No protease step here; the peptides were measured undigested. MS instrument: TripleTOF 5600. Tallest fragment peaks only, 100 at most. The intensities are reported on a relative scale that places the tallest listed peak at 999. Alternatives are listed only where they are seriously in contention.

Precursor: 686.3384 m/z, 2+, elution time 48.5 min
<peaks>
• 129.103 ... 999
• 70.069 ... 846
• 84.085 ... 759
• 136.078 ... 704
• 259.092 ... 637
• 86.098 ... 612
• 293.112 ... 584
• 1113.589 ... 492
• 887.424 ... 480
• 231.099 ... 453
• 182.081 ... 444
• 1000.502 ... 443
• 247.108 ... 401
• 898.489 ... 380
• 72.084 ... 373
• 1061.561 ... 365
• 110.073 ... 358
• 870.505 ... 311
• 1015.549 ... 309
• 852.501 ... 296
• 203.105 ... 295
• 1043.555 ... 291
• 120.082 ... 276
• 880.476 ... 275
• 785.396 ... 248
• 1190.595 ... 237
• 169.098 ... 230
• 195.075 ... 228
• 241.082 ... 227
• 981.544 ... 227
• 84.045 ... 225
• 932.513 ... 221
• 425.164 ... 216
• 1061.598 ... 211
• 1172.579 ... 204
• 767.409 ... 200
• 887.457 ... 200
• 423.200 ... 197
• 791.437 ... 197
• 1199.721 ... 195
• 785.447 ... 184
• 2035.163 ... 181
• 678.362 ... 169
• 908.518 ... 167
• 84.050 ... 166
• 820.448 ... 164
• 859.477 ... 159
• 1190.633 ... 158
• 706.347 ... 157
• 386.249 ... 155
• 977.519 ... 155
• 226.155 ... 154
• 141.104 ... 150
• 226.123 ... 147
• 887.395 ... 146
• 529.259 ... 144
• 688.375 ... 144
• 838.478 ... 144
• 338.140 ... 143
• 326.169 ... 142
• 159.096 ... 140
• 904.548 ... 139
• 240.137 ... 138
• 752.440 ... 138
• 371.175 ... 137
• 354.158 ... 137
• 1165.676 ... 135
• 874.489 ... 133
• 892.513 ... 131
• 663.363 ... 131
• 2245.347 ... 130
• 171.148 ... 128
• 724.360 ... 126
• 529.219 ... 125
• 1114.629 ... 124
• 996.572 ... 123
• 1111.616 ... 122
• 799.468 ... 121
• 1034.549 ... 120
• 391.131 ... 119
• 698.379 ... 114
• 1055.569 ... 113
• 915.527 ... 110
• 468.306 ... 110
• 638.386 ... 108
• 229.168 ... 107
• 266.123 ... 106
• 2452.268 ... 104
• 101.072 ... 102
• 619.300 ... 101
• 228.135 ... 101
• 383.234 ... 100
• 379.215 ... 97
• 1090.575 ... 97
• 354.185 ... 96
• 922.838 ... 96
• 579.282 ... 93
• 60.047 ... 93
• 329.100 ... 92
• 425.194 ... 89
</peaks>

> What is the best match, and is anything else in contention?
EELLGRSIYEY
Certainty: fairly confident, 90%
Next best: nothing close

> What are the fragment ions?
84.045 Imm-E-H2O, 86.098 Imm-L/I, 136.078 Imm-Y, 182.081 y1+, 231.099 a2+, 241.082 b2-H2O+, 259.092 b2+, 293.112 y2-H2O+, 698.379 b6+, 767.409 b7-H2O+, 870.505 a8+, 880.476 b8-H2O+, 887.424 y7+, 898.489 b8+, 1000.502 y8+, 1043.555 b9-H2O+, 1061.561 b9+, 1113.589 y9+, 1172.579 b10-H2O+, 1190.595 b10+

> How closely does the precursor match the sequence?
The m/z should be 686.3432 in theory, so the error is -7.0 ppm.

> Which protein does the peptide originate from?
Hypoxia-inducible factor 1-alpha (HIF1A, Q16665), residues 268 to 278.